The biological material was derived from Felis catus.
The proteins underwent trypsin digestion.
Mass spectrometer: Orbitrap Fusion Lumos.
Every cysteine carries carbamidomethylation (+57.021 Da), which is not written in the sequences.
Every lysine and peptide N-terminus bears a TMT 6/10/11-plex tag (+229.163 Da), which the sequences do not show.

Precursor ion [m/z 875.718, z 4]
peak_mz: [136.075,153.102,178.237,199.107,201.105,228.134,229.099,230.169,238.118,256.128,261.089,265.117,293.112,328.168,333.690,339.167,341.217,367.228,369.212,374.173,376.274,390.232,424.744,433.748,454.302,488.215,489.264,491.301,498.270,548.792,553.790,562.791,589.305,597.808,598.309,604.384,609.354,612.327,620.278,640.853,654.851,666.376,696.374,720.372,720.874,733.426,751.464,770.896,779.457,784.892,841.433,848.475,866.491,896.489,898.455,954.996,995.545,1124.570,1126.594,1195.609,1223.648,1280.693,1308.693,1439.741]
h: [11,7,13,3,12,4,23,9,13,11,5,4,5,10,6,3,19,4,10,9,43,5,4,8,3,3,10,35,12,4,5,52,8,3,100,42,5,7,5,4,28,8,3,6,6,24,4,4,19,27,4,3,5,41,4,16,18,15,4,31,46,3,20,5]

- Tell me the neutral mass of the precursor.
  Taking the proton mass 1.00728 off the m/z and then multiplying by 4 gives 3498.843 Da.

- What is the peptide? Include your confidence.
  HLEGLSEEAIMELNLPTGIPMVYELDK (confidence 99%)

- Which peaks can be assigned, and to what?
  136.08 (Y immonium), 199.11 (int PT), 201.11 (int PM-CO), 228.13 (int LN), 229.10 (int PM), 230.17 (intact tag), 238.12 (int PTG-H2O), 256.13 (int PTG), 261.09 (int ME), 265.12 (int YE-CO), 293.11 (int YE), 328.17 (int PMV), 333.69 (b4++), 341.22 (int LNL), 367.23 (b1), 369.21 (int LPTG), 374.17 (int IME), 376.27 (y1), 390.23 (b5++), 424.74 (b6-H2O++), 433.75 (b6++), 488.22 (int MELN), 489.26 (b7-H2O++), 491.30 (y2), 498.27 (b7++), 553.79 (b8-H2O++), 562.79 (b8++), 589.31 (b9-H2O++), 598.31 (b9++), 604.38 (y3), 609.35 (b3), 612.33 (y8++), 654.85 (b10++), 666.38 (b4), 720.37 (b11++), 720.87 (b11++ 13C), 733.43 (y4), 751.46 (a5), 779.46 (b5), 784.89 (b12++), 841.43 (b13++), 848.48 (b6-H2O), 866.49 (b6), 896.49 (y5), 898.46 (b14++), 955.00 (b15++), 1124.57 (b8), 1126.59 (y7), 1195.61 (b9), 1223.65 (y8), 1280.69 (a10), 1308.69 (b10), 1439.74 (b11)

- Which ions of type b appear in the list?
  b1, b3, b4, b5, b6, b7, b8, b9, b10, b11, b12, b13, b14 and b15.

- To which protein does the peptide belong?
  Phosphoglycerate mutase (PGAM1, A0ABI7Y6N8), residues 274 to 300.

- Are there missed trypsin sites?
  Zero missed sites.